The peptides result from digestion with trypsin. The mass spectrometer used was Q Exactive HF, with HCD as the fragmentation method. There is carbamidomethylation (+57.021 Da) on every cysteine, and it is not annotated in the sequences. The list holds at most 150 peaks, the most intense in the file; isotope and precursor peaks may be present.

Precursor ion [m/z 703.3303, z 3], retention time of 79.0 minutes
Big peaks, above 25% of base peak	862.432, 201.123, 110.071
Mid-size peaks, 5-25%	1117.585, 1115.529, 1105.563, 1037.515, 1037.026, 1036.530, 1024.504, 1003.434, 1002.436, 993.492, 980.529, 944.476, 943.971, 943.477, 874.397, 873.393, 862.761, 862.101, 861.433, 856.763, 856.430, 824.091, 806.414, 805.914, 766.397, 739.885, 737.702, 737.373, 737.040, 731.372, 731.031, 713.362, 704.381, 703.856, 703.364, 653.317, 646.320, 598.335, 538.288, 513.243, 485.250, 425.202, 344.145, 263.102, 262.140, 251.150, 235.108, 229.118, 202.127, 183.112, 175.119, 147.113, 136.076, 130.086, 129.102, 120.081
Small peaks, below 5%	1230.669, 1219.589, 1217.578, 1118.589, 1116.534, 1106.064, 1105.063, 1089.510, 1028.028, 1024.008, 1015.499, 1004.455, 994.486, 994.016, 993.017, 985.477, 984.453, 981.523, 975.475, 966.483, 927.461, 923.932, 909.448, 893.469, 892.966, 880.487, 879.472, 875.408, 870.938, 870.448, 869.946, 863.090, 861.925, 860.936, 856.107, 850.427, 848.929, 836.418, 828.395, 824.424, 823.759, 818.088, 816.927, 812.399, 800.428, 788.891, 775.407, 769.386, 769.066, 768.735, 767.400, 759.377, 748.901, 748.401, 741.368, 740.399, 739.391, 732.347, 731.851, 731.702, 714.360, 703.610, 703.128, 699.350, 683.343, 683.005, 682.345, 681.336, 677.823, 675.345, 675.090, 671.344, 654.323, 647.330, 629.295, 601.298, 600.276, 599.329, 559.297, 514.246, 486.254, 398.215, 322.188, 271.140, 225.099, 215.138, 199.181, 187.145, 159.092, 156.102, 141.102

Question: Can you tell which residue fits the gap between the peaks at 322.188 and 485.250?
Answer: The observed gap, 163.062, agrees with the residue mass of tyrosine (Y), 163.063.

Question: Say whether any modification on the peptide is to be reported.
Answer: No modifications to list.

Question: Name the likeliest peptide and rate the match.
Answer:
  FDVGNLPSYIECDLYFR (prob. 0.99)

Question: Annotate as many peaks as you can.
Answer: 175.119 -> y1, 322.188 -> y2, 485.250 -> y3, 598.335 -> y4, 713.362 -> y5, 873.393 -> y6, 1002.436 -> y7, 1115.529 -> y8, 263.102 -> b2, 646.320 -> b6, 629.295 -> b6-NH3, 812.399 -> b8-H2O, 1217.578 -> b11-H2O, 235.108 -> a2, 271.140 -> int(VGN), 120.081 -> imm(F), 136.076 -> imm(Y), 486.254 -> y3 M+1, 714.360 -> y5 M+1, 874.397 -> y6 M+1, 875.408 -> y6 M+2, 1003.434 -> y7 M+1, 1116.534 -> y8 M+1
Probably co-isolated: DLDFLHSVFQDQHLHTLLDLYDK [z=4] - 147.113 -> y1, 229.118 -> b2, 262.140 -> y2, 344.145 -> b3, 425.202 -> y3, 538.288 -> y4, 653.317 -> y5, 766.397 -> y6, 927.461 -> b8, 980.529 -> y8, 1117.585 -> y9, 1230.669 -> y10